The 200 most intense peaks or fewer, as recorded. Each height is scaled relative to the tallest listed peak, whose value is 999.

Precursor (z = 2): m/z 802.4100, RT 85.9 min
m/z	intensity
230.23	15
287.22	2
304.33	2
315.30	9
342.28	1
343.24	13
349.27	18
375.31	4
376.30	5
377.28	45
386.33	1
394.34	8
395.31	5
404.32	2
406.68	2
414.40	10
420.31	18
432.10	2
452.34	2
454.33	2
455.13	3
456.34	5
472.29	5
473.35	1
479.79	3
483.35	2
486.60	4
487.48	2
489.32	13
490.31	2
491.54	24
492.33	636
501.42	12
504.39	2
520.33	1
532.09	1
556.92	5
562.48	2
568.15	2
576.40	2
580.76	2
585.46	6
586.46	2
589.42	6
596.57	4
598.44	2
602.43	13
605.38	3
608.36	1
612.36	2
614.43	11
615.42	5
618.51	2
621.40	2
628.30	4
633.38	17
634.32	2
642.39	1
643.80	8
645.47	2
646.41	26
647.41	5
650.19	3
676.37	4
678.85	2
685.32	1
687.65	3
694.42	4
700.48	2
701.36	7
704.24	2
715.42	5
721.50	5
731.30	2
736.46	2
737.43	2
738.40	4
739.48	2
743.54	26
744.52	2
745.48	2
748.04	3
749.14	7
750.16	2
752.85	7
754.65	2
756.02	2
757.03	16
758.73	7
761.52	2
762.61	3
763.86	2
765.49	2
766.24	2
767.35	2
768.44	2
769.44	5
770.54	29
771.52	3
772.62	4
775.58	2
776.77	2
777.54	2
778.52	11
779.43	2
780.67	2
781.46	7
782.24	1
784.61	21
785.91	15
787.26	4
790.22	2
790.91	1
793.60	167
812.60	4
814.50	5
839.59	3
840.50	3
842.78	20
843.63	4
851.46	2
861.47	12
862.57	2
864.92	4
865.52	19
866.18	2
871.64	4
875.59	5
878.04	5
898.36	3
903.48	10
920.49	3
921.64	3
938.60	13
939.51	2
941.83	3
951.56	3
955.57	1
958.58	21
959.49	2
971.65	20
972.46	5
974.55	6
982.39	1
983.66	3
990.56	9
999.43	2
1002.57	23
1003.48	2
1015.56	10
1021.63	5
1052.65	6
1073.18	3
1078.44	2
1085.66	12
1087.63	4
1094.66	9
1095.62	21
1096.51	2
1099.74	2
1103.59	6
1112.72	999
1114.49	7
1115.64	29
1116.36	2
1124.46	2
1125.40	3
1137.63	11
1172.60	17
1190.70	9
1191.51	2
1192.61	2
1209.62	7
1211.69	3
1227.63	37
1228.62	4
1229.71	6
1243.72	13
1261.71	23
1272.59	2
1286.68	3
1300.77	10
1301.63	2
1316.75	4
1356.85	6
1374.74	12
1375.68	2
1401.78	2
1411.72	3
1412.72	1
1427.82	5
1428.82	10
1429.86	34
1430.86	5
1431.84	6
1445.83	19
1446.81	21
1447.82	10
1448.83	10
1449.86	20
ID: [TMT6plex]-FDPGPC[Carbamidomethyl]VLGQER
Reliability: 99%
Other candidates: none
PTMs: a TMT 6/10/11-plex tag on the N-terminus and carbamidomethylation on C6
Elemental formula: C67[13C]4H111N18[15N]O21S
Precursor error: +1.7 ppm
Intensity explained: 67%
From protein: E3 ubiquitin-protein ligase TRIM11 (TRIM11, Q96F44)
Taxon: Homo sapiens
Matched peaks: y10 at 1112.72 | b2 at 492.33 | prec-H2O 2+ at 793.60 | b1 at 377.28 | y11 at 1227.63 | b11 at 1429.86 | b8 at 1115.64 | b4 at 646.41 | b5 at 743.54 | b7 at 1002.57 | y10-NH3 at 1095.62 | y8 at 958.58 | b11 isotope at 1430.86 | b4 isotope at 647.41 | y11 isotope at 1228.62 | y8 isotope at 959.49 | b5 isotope at 744.52 | b7 isotope at 1003.48 | y10-NH3 isotope at 1096.51

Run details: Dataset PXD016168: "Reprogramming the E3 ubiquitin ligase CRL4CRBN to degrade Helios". The sample analysed here came from Homo sapiens. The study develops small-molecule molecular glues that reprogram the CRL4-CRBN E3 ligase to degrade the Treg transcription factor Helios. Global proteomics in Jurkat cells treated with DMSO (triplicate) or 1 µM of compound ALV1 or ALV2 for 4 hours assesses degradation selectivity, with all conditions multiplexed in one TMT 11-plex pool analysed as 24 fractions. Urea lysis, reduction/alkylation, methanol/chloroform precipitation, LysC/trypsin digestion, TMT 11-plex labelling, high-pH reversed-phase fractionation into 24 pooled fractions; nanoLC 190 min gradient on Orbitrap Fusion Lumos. Sample conditions: run type: fraction series; strain: Jurkat; material: cells; health: T-cell acute lymphoblastic leukemia cell line; time: 4 hours; tmt channels: vehicle (DMSO) x3, ALV1 1 µM, ALV2 1 µM; fraction: 16. The peptides come from proteins digested with trypsin. Spectra from Orbitrap Fusion Lumos, fragmentation method CID. The fragment scans are low resolution (about ±0.5 m/z).